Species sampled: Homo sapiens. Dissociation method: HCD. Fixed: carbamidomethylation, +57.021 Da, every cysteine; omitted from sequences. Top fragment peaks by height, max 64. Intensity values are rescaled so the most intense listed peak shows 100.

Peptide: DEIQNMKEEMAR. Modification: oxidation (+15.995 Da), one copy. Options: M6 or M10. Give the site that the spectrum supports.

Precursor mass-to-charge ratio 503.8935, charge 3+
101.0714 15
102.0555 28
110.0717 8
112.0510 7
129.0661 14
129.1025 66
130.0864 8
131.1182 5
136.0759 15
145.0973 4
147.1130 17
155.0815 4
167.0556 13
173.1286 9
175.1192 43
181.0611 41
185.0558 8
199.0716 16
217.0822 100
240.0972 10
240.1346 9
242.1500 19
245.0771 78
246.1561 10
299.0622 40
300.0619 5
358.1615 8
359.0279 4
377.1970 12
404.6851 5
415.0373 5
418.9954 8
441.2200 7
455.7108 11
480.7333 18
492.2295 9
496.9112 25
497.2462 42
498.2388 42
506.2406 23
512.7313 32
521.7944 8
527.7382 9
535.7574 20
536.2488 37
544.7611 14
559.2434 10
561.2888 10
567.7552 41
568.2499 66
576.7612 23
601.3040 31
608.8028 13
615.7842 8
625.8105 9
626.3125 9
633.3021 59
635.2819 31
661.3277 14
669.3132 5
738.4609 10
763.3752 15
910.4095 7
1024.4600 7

The location is M6: DEIQNM[+15.9949]KEEMAR. When tested against y4+ at 506.2406, y5+ at 635.2819 and y6+ at 763.3752, the placement at M6 holds and the placement at M10 does not.

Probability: 0.99
Fragment ions:
  217.08 a2+
  245.08 b2+
  568.25 y9-NH3++
  633.30 y10++
  175.12 y1+
  567.76 y9-H2O++
  512.73 y8++
  601.30 y10-CH4SO++
  635.28 y5+
  102.06 imm. E
  506.24 y4+
  576.76 y9++
  242.15 int(IQ)
  480.73 y8-CH4SO++
  101.07 imm. Q
  763.38 y6+
  544.76 y9-CH4SO++
  377.20 y3+
  455.71 y7++
  246.16 y2+
  358.16 b3+
  910.41 y7+
  1024.46 y8+